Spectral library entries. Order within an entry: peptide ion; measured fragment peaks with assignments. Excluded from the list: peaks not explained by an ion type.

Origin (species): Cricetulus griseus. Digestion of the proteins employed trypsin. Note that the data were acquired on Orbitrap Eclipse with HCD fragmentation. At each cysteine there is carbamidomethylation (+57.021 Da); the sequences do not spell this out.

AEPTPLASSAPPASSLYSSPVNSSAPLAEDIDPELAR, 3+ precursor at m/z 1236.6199
<peaks>
m/z 585.336 | rel 100 | label y5
m/z 1338.692 | rel 63 | label y12
m/z 1392.693 | rel 34 | label y13-NH3
m/z 925.463 | rel 21 | label b10
m/z 1128.553 | rel 16 | label y10
m/z 928.475 | rel 13 | label y8
m/z 1057.516 | rel 13 | label y9
m/z 700.363 | rel 12 | label y6
m/z 907.453 | rel 12 | label b10-H2O
m/z 1894.959 | rel 11 | label y18 isotope
m/z 1410.728 | rel 11 | label y13 isotope
m/z 670.351 | rel 11 | label y12 2+ isotope
m/z 175.119 | rel 10 | label y1
m/z 282.181 | rel 10 | label int(PLA)
m/z 669.849 | rel 10 | label y12 2+
m/z 813.446 | rel 10 | label y7
m/z 1496.760 | rel 9 | label y14
m/z 680.361 | rel 8 | label b7
m/z 1893.959 | rel 8 | label y18
m/z 183.149 | rel 7 | label int(PL-CO)
m/z 1409.725 | rel 7 | label y13
m/z 1392.190 | rel 7 | label y27 2+
m/z 199.107 | rel 7 | label int(PT)
m/z 1583.788 | rel 7 | label y15
m/z 211.144 | rel 7 | label int(PL)
m/z 353.182 | rel 7 | label int(SAPP)
m/z 311.171 | rel 6 | label int(PVN)
m/z 359.240 | rel 6 | label y3
m/z 409.245 | rel 6 | label int(PTPL)
m/z 398.204 | rel 6 | label int(SPVN)
m/z 1697.837 | rel 6 | label y16
m/z 246.156 | rel 5 | label y2
m/z 854.419 | rel 5 | label b9
</peaks>
Conf.: 99%

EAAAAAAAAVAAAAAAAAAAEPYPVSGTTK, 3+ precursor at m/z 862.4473
<peaks>
m/z 949.500 | rel 100 | label y9
m/z 1149.580 | rel 45 | label y11
m/z 689.384 | rel 34 | label y7
m/z 1078.543 | rel 34 | label y10
m/z 1220.618 | rel 29 | label y12
m/z 1291.655 | rel 21 | label y13
m/z 556.273 | rel 21 | label b7
m/z 414.199 | rel 20 | label b5
m/z 627.311 | rel 19 | label b8
m/z 485.236 | rel 19 | label b6
m/z 396.188 | rel 17 | label b5-H2O
m/z 343.162 | rel 16 | label b4
m/z 272.124 | rel 15 | label b3
m/z 698.348 | rel 14 | label b9
m/z 1362.692 | rel 13 | label y14
m/z 493.262 | rel 13 | label y5
m/z 797.415 | rel 13 | label b10
m/z 325.151 | rel 13 | label b4-H2O
m/z 285.156 | rel 12 | label int(AAAA)
</peaks>
Conf.: 99%

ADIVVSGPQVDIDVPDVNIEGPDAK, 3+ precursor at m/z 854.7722
<peaks>
m/z 1154.571 | rel 100 | label y11
m/z 577.790 | rel 48 | label y11 2+
m/z 300.156 | rel 25 | label b3
m/z 213.087 | rel 23 | label int(PD)
m/z 399.225 | rel 22 | label b4
m/z 487.252 | rel 19 | label y5
m/z 616.296 | rel 17 | label y6
m/z 843.424 | rel 15 | label y8
m/z 1309.665 | rel 14 | label b13
m/z 1057.520 | rel 13 | label y10
m/z 498.293 | rel 12 | label b5
m/z 668.327 | rel 12 | label int(PQVDID)
m/z 729.374 | rel 11 | label y7
m/z 966.526 | rel 11 | label b10
m/z 942.491 | rel 11 | label y9
m/z 426.200 | rel 10 | label int(PDVN)
m/z 1137.546 | rel 10 | label y11-NH3
m/z 1368.664 | rel 9 | label y13
m/z 469.242 | rel 9 | label y5-H2O
</peaks>
Conf.: 99%